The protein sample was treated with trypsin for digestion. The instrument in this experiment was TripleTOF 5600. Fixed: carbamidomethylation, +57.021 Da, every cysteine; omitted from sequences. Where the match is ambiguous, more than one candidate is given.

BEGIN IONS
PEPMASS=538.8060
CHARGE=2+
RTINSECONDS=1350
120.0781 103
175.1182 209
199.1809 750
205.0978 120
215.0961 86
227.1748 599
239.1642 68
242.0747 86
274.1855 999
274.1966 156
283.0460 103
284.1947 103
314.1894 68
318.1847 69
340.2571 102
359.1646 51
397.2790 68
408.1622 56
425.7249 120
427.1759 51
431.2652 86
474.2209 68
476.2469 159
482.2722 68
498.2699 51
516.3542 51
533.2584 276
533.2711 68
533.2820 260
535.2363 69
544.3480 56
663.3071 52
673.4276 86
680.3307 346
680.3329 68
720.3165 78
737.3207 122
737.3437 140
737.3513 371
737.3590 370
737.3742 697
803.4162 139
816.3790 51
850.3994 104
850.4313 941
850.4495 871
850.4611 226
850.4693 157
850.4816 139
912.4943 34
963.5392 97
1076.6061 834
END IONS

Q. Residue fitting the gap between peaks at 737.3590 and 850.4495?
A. Here the gap is 113.0905, a match for leucine or isoleucine (L/I) with its residue mass of 113.0841.

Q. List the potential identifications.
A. LLLGFGSDVR
Conf.: high

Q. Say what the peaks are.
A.
m/z 120.0781: immonium F
m/z 175.1182: y1
m/z 199.1809: a2
m/z 205.0978: internal GF
m/z 227.1748: b2
m/z 274.1855: y2
m/z 284.1947: internal LLG
m/z 340.2571: b3
m/z 397.2790: b4
m/z 425.7249: y8++
m/z 431.2652: internal LLGF
m/z 476.2469: y4
m/z 482.2722: y9++
m/z 516.3542: a5
m/z 533.2711: y5
m/z 544.3480: b5
m/z 663.3071: y6-NH3
m/z 680.3329: y6
m/z 737.3590: y7
m/z 803.4162: b8
m/z 850.4495: y8
m/z 963.5392: y9
m/z 1076.6061: prec

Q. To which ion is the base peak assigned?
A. The peak at m/z 274.1855 is y2: the last 2 residues (VR), charge 1+.

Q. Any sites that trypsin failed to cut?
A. No missed cleavages.

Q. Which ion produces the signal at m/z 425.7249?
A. At m/z 425.7249: y8++, corresponding to the last 8 residues (LGFGSDVR), charge 2+.

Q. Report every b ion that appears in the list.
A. b2, b3, b4, b5 and b8.